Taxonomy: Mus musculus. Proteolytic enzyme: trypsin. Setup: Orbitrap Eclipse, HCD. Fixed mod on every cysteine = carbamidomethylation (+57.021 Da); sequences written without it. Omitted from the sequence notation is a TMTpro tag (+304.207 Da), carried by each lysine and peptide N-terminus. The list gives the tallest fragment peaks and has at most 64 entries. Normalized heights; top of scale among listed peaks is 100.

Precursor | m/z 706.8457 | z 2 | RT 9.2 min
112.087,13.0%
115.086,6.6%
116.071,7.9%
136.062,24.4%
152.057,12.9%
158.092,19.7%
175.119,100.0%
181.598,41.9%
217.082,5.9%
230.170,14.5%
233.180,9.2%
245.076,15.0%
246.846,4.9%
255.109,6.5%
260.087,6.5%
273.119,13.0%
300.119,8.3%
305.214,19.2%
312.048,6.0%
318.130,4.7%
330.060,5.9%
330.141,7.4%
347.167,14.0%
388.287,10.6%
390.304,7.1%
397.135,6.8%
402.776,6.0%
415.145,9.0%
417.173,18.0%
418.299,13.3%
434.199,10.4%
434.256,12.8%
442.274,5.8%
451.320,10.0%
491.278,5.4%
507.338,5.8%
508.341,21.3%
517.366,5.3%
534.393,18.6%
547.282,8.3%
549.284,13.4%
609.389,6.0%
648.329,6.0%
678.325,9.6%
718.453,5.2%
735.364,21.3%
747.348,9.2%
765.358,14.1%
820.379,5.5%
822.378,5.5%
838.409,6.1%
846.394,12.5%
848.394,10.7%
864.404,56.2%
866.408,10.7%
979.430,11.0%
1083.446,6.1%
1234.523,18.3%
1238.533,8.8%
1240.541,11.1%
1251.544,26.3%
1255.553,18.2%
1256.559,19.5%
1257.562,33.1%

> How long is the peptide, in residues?
Length: 10 residues.

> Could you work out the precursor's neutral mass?
The m/z less the proton mass (1.00728), all multiplied by 2, is 1411.677 Da.

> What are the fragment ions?
175.119 = y1 +R, 347.167 = y3 +GD, 434.199 = y4 +S, 547.282 = y5 +I, 648.329 = y6 +T, 735.364 = y7 +S, 864.404 = y8 +E, 979.430 = y9 +D, 434.256 = b1 +E, 549.284 = b2 +D, 678.325 = b3 +E, 765.358 = b4 +S, 866.408 = b5 +T, 158.092 = y1-17, 273.119 = y2-17, 330.141 = y3-17, 417.173 = y4-17, 846.394 = y8-18, 747.348 = b4-18, 848.394 = b5-18, 838.409 = a5, 217.082 = ES internal, 245.076 = DE internal, 260.087 = SGD internal, 300.119 = EST-18 internal, 318.130 = EST internal, 112.087 = imm(R-17), 305.214 = tag ion

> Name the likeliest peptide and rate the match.
EDESTISGDR
ID confidence: high, 99%
Alternatives: none close